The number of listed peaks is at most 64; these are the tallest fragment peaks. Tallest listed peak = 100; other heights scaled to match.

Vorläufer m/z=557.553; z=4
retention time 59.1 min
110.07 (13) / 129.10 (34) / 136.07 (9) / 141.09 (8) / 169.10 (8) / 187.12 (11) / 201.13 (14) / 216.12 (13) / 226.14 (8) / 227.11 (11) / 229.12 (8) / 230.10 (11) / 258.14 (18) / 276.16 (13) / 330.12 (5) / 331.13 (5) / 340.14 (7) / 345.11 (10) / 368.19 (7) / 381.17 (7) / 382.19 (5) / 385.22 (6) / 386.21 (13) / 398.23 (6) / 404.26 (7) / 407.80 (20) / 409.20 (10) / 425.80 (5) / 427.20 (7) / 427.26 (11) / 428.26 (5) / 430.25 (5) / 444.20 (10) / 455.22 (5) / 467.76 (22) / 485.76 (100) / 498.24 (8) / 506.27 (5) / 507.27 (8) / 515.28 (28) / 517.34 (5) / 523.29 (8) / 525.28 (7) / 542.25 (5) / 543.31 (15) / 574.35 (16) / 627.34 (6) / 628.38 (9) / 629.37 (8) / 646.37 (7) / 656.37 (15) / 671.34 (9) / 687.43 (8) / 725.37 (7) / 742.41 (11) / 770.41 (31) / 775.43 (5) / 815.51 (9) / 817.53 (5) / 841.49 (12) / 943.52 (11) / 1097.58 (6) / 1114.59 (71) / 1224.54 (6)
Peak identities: y2 = 276.16; y4 = 517.34; y5 = 574.35; y6 = 687.43; b3 = 385.22; b6 = 656.37; b7 = 770.41; y12-NH3^2 = 671.34; b3-NH3 = 368.19; b5-H2O = 525.28; a2 = 201.13; a7 = 742.41
Proposed peptide: VERGTLNVNDDVDIIGIKEK (confidence 90%)
Mods: none
Calculated mass: 2226.1856 Da
Explained intensity: 18%
Source protein: Elongation factor Tu (tuf, P42439)
Protein positions: 233-252
Observed mass: 2226.183 Da
Order taken from the database: V1-R3, G4-L6, V8-I14, I17-K18, E19-K20

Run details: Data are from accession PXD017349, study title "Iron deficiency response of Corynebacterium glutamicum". Species of origin: Corynebacterium glutamicum ATCC 13032. Experimental condition: strain: ATCC 13032; genotype: wild type; material: cells; medium: glucose minimal medium; time: late exponential phase; treatment: regular iron; dose: 36 µM iron. The proteins were cleaved with trypsin. Spectra from TripleTOF 6600.